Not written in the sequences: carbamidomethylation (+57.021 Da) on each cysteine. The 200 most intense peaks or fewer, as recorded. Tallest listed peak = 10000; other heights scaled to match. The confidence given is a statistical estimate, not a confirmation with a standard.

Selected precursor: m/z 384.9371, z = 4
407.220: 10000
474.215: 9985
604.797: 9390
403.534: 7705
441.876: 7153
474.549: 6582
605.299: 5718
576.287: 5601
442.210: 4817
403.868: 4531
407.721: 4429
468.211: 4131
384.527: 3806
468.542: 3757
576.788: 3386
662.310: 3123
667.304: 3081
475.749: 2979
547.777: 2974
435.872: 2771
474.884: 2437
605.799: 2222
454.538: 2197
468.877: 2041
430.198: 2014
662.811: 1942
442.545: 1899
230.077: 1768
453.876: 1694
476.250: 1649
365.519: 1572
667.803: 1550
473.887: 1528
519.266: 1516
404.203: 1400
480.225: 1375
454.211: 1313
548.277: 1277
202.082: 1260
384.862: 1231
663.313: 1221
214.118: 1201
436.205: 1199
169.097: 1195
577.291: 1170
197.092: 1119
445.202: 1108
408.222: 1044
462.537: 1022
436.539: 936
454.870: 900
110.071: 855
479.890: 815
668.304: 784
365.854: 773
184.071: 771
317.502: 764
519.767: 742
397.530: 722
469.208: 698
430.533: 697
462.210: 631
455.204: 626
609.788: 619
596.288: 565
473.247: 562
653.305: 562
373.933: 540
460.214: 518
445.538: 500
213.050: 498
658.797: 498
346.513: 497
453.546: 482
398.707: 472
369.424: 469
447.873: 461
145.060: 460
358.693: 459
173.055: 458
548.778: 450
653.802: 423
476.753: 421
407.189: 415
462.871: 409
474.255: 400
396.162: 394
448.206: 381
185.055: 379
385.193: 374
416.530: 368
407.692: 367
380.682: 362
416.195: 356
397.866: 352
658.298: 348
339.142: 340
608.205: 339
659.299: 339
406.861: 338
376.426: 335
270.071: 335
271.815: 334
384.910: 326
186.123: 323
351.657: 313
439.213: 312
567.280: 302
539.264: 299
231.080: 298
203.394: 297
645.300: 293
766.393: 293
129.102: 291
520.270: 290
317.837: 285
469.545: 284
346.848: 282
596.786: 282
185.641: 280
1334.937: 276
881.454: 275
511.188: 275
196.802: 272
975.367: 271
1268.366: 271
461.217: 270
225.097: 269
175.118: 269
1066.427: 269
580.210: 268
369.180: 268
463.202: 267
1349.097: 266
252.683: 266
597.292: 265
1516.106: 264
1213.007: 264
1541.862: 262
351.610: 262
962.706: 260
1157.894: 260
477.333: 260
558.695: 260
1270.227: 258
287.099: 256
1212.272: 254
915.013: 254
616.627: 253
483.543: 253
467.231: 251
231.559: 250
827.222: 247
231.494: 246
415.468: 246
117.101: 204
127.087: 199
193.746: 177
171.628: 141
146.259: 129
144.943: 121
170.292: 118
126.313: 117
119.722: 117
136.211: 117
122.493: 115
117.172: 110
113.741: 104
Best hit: VNDGGGSHPSRPNSR (very high)
Modifications: none
Mass error: +0.2 ppm
Share of listed intensity explained: 57%
Residues whose order the peaks leave open: S10-R11, P12-S14
Peaks accounted for: 407.22 (y7++); 604.80 (y12++); 403.53 (y12+++); 441.88 (y13+++); 605.30 (y12++ isotope); 576.29 (y11++); 442.21 (y13+++ isotope); 403.87 (y12+++ isotope); 407.72 (y7++ isotope); 576.79 (y11++ isotope); 662.31 (y13++); 475.75 (y8++); 547.78 (y10++); 605.80 (y12++ 2nd isotope); 662.81 (y13++ isotope); 442.55 (y13+++ 2nd isotope); 230.08 (internal ND); 476.25 (y8++ isotope); 365.52 (y10+++); 519.27 (y9++); 404.20 (y12+++ 2nd isotope); 480.23 (y14+++ isotope); 548.28 (y10++ isotope); 202.08 (internal NS); 663.31 (y13++ 2nd isotope); 214.12 (b2+); 577.29 (y11++ 2nd isotope); 197.09 (b2-NH3+); 408.22 (y7++ 2nd isotope); 110.07 (Imm-H); 479.89 (y14+++); 365.85 (y10+++ isotope); 184.07 (internal NS-H2O); 317.50 (y8+++); 519.77 (y9++ isotope); 596.29 (y12-NH3++); 473.25 (y4+); 653.31 (y13-H2O++); 346.51 (y9+++); 398.71 (y7-NH3++); 145.06 (internal GS); 358.69 (y6++); 173.06 (internal DG); 548.78 (y10++ 2nd isotope); 653.80 (y13-H2O++ isotope); 476.75 (y8++ 2nd isotope); 380.68 (precursor-NH3++++); 339.14 (internal GGSH); 271.82 (y7+++); 186.12 (a2+); 567.28 (y11-H2O++); 539.26 (y10-NH3++); 231.08 (internal ND isotope); 520.27 (y9++ 2nd isotope); 317.84 (y8+++ isotope); 346.85 (y9+++ isotope); 596.79 (y12-NH3++ isotope); 225.10 (internal SH); 175.12 (y1+); 597.29 (y12-NH3++ 2nd isotope); 287.10 (internal NDG); 467.23 (y8-NH3++)

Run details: Conditions of this sample: run type: standard. Fragmentation type: HCD. These are synthetic peptides, not a digest.